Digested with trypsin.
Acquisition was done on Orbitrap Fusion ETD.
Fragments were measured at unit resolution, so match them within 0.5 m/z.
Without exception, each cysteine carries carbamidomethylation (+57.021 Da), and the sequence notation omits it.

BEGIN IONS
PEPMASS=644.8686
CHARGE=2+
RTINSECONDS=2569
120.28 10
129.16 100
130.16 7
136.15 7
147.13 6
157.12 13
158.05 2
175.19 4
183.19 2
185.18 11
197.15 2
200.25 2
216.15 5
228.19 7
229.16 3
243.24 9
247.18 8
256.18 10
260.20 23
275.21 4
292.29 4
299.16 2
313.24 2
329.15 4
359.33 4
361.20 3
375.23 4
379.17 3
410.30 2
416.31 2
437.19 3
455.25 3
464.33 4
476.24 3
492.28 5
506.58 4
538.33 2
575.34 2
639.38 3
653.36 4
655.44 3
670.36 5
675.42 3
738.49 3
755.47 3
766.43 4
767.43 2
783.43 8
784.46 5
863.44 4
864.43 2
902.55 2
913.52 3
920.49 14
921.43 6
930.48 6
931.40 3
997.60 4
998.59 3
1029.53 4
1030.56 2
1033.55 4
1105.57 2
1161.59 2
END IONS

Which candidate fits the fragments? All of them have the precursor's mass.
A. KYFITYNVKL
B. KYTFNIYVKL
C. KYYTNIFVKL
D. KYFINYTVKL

Choice C (KYYTNIFVKL). Matched b and y ions stand at 7 for A, 8 for B, 10 for C and 6 for D.

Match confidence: 0.99
What each peak is:
mz,ion
120.28,imm(F)
136.15,imm(Y)
243.24,y2-NH3
260.20,y2
275.21,b2-NH3
292.29,b2
359.33,y3
437.19,b3-H2O
455.25,b3
538.33,b4-H2O
653.36,b5-NH3
670.36,b5
755.47,a6
766.43,b6-NH3
767.43,b6-NH3 isotope
783.43,b6
784.46,b6 isotope
913.52,b7-NH3
930.48,b7
931.40,b7 isotope
997.60,y8
998.59,y8 isotope
1029.53,b8
1030.56,b8 isotope